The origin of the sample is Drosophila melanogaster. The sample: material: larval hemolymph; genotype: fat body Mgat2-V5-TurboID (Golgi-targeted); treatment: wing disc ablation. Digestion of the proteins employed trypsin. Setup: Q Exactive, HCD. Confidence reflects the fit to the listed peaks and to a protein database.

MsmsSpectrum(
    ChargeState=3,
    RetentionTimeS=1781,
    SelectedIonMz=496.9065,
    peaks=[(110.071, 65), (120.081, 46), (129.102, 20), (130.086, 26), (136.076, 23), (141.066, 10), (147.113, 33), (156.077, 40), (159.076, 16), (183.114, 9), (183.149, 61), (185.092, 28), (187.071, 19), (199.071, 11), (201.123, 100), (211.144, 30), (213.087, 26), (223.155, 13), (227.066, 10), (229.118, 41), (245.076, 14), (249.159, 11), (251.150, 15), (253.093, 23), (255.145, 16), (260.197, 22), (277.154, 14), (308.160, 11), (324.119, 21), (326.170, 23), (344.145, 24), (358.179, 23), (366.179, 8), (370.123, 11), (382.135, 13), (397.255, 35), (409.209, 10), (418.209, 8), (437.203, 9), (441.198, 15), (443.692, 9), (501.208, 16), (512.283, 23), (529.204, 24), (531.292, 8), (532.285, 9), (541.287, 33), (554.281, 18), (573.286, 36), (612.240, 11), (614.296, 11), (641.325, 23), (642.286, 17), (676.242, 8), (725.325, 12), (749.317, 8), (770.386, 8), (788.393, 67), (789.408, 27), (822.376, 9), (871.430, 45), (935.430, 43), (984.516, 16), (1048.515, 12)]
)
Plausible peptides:
1) VEDPLM[Oxidation]FEDHIK, 99%
Chemical formula: C66H101N15O22S; Monoisotopic mass: 1487.6966 Da; Error: +0.7 ppm; Matched intensity: 74%; Taxon: Drosophila melanogaster
Fragment assignments: 201.123 = a2, 788.393 = y6, 110.071 = imm H, 183.149 = int PL-CO, 120.081 = imm F, 871.430 = y7-CH4SO, 935.430 = y7, 229.118 = b2, 573.286 = y9++, 397.255 = y3, 541.287 = y9-CH4SO++, 147.113 = y1, 211.144 = int PL, 185.092 = int DP-CO, 213.087 = int DP, 130.086 = y1-NH3, 344.145 = b3, 529.204 = int FEDH, 326.170 = int DPL, 253.093 = int DH, 641.325 = y5, 512.283 = y4, 358.179 = int PLM[Oxidation], 260.197 = y2, 129.102 = y1-H2O, 554.281 = b5, 984.516 = y8-CH4SO, 441.198 = b4, 251.150 = int HI, 245.076 = int ED, 382.135 = int EDH, 223.155 = int HI-CO, 1048.515 = y8, 227.066 = int ED-H2O, 770.386 = y6-H2O, 366.179 = int DHI, 749.317 = int PLM[Oxidation]FED